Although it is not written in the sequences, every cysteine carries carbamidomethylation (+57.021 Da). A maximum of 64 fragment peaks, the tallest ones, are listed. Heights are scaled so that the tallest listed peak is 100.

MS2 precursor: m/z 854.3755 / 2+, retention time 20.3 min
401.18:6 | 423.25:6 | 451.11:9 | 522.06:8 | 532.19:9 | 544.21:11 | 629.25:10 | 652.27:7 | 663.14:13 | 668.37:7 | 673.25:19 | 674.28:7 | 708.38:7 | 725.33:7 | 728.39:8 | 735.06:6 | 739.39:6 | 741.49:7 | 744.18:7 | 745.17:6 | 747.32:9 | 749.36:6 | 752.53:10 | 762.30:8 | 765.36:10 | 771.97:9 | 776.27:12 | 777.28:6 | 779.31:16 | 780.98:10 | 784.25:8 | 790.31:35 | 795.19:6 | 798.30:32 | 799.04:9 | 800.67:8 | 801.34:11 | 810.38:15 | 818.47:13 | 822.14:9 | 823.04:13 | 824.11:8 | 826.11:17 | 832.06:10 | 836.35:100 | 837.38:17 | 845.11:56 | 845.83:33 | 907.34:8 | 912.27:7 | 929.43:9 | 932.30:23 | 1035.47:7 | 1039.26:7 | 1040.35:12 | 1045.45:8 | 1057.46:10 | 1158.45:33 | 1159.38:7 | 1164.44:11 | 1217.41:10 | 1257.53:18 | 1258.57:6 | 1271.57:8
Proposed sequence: YGSELTQQQETHTGE, probability 0.99
Chemical formula: C70H106N20O30 | Explained intensity: 32% | Cleavages seen: 9 of 14 | Precursor neutral mass: 1706.736 Da
Ions assigned:
  845.11 parent-H2O²⁺
  1158.45 y10
  673.25 y6
  779.31 b7
  544.21 y5
  801.34 y7
  1164.44 b10
  1057.46 y9
  780.98 b14²⁺
  752.53 b13²⁺
  929.43 y8
  532.19 b5-H2O
  1271.57 y11
  907.34 b8
  762.30 b7-NH3
  784.25 y7-NH3
  912.27 y8-NH3
  1035.47 b9
  1159.38 y10 13C
  674.28 y6 13C
  401.18 y7²⁺

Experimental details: Experimental condition: run type: standard; material: synthetic tryptic peptide pool. Instrument: Orbitrap Fusion ETD, CID. Fragment masses are of low resolution, good to about 0.5 m/z. These are synthetic peptides, not a digest.